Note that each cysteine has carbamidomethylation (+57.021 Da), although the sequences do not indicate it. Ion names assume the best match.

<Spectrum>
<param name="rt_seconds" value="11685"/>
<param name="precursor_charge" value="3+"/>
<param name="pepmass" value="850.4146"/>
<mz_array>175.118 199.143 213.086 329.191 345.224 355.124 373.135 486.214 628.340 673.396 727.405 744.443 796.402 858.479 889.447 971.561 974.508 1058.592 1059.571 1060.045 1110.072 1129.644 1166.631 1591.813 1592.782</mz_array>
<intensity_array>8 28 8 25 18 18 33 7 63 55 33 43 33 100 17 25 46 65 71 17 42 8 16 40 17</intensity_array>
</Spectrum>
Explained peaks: 175.118 y1; 345.224 y3; 673.396 y6; 744.443 y7; 858.479 y8; 971.561 y9; 1058.592 y10; 1129.644 y11; 1591.813 y15; 796.402 y15(2+); 727.405 y7-NH3; 373.135 b4-H2O; 486.214 b5-H2O; 213.086 internal PD
Candidate: DSTSIEEPVPDYSASLNASLQGLR (good, 90%)
Mods: none; Molecular formula: C108H173N29O42; Theoretical neutral mass: 2548.2293 Da; Precursor error: -2.9 ppm; Share of listed intensity explained: 57%; Bonds covered: 9 of 23; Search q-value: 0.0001; Source protein: Glutamyl-tRNA(Gln) amidotransferase subunit A (gatA, Q88PB9); Protein positions: 234-257; Organism: Pseudomonas putida; Stretches of unproven order: D1-V9, P10-S13, S19-Q21, G22-L23

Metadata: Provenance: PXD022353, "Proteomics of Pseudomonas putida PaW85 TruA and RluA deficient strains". The sample analysed here came from Pseudomonas putida KT2440. The protease used was trypsin. The mass spectrometer was LTQ Orbitrap XL.